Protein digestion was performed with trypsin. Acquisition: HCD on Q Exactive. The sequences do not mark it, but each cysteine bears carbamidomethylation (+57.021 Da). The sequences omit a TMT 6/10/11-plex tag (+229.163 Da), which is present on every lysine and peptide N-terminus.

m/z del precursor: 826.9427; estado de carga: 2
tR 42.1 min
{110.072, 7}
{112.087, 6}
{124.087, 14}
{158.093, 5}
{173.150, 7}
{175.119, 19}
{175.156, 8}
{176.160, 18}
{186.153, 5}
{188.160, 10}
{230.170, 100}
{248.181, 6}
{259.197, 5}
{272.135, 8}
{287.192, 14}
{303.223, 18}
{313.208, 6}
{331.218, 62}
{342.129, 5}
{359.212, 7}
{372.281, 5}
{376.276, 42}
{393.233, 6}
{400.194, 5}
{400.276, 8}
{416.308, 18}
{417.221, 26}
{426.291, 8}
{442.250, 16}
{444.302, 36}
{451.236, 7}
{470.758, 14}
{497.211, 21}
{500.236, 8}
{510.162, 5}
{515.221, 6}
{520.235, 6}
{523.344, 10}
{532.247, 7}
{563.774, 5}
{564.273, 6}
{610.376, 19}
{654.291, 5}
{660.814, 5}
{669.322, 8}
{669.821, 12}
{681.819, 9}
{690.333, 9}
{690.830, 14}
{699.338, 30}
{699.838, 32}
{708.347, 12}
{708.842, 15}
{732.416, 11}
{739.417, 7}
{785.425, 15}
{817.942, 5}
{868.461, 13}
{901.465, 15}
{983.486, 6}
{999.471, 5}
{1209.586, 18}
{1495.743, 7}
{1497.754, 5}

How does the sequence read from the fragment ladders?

Precursor neutral mass is 1651.871 Da (m/z 826.9427, charge state 2+).

y ladder, starting at 19.018 for water plus a proton, read from the C-terminus:
y1 376.276: +357.258 = K(+229.16)
y2 523.344: +147.068 = F
y3 610.376: +87.032 = S
y4 739.417: +129.041 = E
y5 868.461: +129.044 = E
y6 983.486: +115.025 = D
y8 1209.586: +226.100 = perhaps E + P (order unknown)
Subtract the last y ion from the whole peptide (MH+): 443.29 = perhaps L/I + T, after taking off the terminal +229.16 (order unknown)

b ladder (N-terminus first), start = proton (1.007):
b1 331.218: +330.211 = T with the terminal +229.16
b2 444.302: +113.084 = L/I
b? 785.425: +341.123 = a gap (residues unknown)

What the steps support is TL{226.100}DEESFK; they leave the rest open. Any L could be I.

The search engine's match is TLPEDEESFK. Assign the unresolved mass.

226.100 = PE (calculated 226.095)
The peptide's calculated mass is 1651.871 Da.

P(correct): 0.99
Peak assignments:
y(1): 376.276
y(2): 523.344
y(3): 610.376
y(4): 739.417
y(5): 868.461
y(6): 983.486
y(8): 1209.586
b(1): 331.218
b(2): 444.302
b(5): 785.425
b(2)-H2O: 426.291
a(1): 303.223
a(2): 416.308
p-H2O(2+): 817.942
internal PED: 342.129
whole tag: 230.170